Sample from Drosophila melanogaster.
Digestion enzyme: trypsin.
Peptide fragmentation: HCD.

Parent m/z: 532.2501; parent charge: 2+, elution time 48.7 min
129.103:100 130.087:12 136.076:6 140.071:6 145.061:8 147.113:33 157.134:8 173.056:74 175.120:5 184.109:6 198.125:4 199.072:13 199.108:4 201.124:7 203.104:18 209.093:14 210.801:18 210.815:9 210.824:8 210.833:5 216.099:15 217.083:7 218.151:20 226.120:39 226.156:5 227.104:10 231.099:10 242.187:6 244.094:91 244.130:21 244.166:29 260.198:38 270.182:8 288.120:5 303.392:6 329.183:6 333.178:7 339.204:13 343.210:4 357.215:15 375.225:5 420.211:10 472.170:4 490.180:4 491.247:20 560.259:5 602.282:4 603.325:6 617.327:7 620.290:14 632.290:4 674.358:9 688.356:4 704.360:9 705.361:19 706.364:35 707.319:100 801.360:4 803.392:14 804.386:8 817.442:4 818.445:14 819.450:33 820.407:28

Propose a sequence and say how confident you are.
DGAISEASDAK
Assignment confidence: very strong, 99%

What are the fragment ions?
y(1)-H2O (129.103), y(1)-NH3 (130.087), a(2) (145.061), y(1) (147.113), b(2) (173.056), SE-H2O internal (199.072), y(2)-NH3 (201.124), a(3) (216.099), SE internal (217.083), y(2) (218.151), b(3) (244.094), SEA internal (288.120), GAIS internal (329.183), y(3) (333.178), y(4) (420.211), y(5) (491.247), y(6)-H2O (602.282), y(6) (620.290), y(7) (707.319), y(8) (820.407)

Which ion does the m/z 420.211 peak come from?
At m/z 420.211: y(4), corresponding to the last 4 residues (SDAK), charge 1+.

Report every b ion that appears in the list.
b2 and b3.